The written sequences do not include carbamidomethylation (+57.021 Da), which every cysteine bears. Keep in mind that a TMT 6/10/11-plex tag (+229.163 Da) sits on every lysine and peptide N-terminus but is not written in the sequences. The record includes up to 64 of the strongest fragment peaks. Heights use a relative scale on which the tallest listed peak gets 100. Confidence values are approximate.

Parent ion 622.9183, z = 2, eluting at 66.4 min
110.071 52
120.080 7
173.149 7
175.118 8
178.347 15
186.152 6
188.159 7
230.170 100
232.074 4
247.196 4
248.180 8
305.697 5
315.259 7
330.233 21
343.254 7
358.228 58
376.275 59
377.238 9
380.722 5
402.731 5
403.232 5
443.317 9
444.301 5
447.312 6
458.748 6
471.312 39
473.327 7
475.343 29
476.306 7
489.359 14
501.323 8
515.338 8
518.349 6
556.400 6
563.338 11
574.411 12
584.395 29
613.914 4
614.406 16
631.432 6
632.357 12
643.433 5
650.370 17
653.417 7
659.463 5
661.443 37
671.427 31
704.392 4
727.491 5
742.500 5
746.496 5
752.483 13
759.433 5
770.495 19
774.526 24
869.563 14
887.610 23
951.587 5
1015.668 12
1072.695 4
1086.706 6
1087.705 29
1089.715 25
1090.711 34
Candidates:
* QLLSVVK - near certain, 99%
Molecular formula: C52[13C]8H107N11[15N]2O14 | Calculated mass: 1243.8270 Da | Precursor error: -3.9 ppm | Explained intensity: 57% | Backbone bonds with an ion: 6 of 6 | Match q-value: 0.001
Matched peaks: 230.170 cleaved tag; 330.233 a1; 358.228 b1; 376.275 y1; 443.317 a2; 471.312 b2; 475.343 y2; 556.400 a3; 574.411 y3; 584.395 b3; 613.914 precursor-H2O(2+); 614.406 precursor-NH3(2+); 643.433 y4-H2O; 653.417 b4-H2O; 661.443 y4; 671.427 b4; 742.500 a5; 752.483 b5-H2O; 770.495 b5; 774.526 y5; 869.563 b6; 887.610 y6

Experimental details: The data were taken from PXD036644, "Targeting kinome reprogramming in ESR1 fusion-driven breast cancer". Species listed for the study: Homo sapiens and Mus musculus. Cryo-pulverized tumors lysed in 8M urea, LysC/trypsin digested, TMT11 labelled, high-pH RP fractionated (96 to 25 fractions); Fe-NTA phosphopeptide enrichment; Easy-nLC 1200 with Orbitrap Fusion Lumos, HCD. Conditions of this sample: material: patient-derived xenograft tumor; clinical group: ER-positive breast cancer; fraction: 04. Protease: trypsin. Peptide fragmentation: HCD.